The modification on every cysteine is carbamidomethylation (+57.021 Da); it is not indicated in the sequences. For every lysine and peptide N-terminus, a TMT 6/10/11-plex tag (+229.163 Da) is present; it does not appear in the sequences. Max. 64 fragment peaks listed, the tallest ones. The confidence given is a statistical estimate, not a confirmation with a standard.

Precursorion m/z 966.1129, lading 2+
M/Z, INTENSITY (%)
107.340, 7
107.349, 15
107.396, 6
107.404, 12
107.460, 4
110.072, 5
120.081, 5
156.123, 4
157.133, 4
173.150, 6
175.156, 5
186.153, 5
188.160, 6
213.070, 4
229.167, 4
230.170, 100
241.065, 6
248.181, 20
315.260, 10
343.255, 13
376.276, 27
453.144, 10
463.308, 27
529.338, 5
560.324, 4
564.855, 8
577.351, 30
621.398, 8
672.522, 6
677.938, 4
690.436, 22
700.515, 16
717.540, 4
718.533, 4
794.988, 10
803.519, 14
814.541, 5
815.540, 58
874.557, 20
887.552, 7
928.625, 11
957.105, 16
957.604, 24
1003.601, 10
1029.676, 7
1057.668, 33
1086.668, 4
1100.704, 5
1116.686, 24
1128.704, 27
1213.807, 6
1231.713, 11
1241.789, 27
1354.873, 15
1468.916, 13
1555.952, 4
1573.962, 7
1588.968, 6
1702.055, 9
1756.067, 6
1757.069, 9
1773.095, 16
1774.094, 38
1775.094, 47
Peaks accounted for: 376.28 y1 +K, 463.31 y2 +S, 577.35 y3 +N, 690.44 y4 +L, 803.52 y5 +L, 874.56 y6 +A, 1003.60 y7 +E, 1116.69 y8 +L, 1231.71 y9 +D, 1588.97 y10 +K, 794.99 y10(2+), 343.26 b1 +L, 700.52 b2 +K, 815.54 b3 +D, 928.63 b4 +L, 1057.67 b5 +E, 529.34 b5(2+), 1128.70 b6 +A, 564.86 b6(2+), 1241.79 b7 +L, 621.40 b7(2+), 1354.87 b8 +L, 677.94 b8(2+), 1468.92 b9 +N, 1555.95 b10 +S, 560.32 y3-NH3, 315.26 a1, 672.52 a2, 1029.68 a5, 1100.70 a6, 957.11 parent-H2O(2+), 957.60 parent-NH3(2+), 230.17 cleaved tag
Candidate peptides:
1. LKDLEALLNSK 99%
Mods: only the fixed ones
Elemental formula: C79[13C]12H158N17[15N]3O24
Theoretical neutral mass: 1930.2071 Da
Share of listed intensity explained: 68%
Organism: Homo sapiens
Stretches of unproven order: none

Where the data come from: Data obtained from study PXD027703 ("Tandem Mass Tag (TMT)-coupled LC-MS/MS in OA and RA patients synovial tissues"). Origin (species): Homo sapiens. Recorded for this sample: run type: fraction series; material: synovial tissue; mixed groups: rheumatoid arthritis pools and osteoarthritis pools; extract: high pH reversed-phase peptide fraction. The peptides result from digestion with trypsin. The instrument was Q Exactive, and the fragmentation method was HCD.